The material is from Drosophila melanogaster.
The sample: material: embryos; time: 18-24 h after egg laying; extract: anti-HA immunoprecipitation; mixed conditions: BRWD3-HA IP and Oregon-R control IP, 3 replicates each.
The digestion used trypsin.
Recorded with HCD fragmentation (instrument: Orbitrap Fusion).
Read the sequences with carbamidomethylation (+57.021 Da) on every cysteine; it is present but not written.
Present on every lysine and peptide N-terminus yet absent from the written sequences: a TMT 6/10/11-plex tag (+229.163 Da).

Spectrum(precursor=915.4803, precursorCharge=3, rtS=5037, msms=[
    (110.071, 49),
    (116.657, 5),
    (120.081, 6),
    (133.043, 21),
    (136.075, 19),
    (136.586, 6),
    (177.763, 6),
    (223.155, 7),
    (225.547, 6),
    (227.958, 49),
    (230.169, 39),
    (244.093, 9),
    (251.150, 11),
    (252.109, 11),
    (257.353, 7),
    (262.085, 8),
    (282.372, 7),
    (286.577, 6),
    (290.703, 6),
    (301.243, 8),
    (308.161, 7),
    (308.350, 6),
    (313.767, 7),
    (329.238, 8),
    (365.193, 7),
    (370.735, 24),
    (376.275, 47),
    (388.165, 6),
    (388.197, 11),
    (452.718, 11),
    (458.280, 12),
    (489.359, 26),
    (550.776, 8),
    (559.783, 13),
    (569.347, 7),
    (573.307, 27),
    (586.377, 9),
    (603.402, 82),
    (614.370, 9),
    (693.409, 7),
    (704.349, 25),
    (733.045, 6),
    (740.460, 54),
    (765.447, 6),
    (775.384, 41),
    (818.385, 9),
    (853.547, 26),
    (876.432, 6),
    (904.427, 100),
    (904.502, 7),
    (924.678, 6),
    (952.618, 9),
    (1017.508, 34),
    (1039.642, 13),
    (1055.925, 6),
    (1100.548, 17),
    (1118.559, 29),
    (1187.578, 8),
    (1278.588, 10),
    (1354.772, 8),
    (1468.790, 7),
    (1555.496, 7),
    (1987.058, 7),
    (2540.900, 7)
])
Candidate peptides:
- VEDMAELTCLNEASVLHNIK: 99%
Monoisotopic mass: 2743.4290 Da; Mass error: -3.6 ppm; Bonds covered: 16 of 19; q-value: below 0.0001
Peak identities:
110.071,immonium H
133.043,immonium C(cam)
223.155,internal LH-CO
230.169,tag ion
244.093,internal NE
251.150,internal LH
252.109,internal HN
262.085,internal TC
301.243,a1
329.238,b1
365.193,internal LHN
370.735,y4^2+
376.275,y1
388.165,internal CLN
458.280,b2
489.359,y2
573.307,b3
586.377,y3-NH3
603.402,y3
704.349,b4
740.460,y4
775.384,b5
853.547,y5
876.432,a6
904.427,b6
952.618,y6
1017.508,b7
1039.642,y7
1100.548,b8-H2O
1118.559,b8
1278.588,b9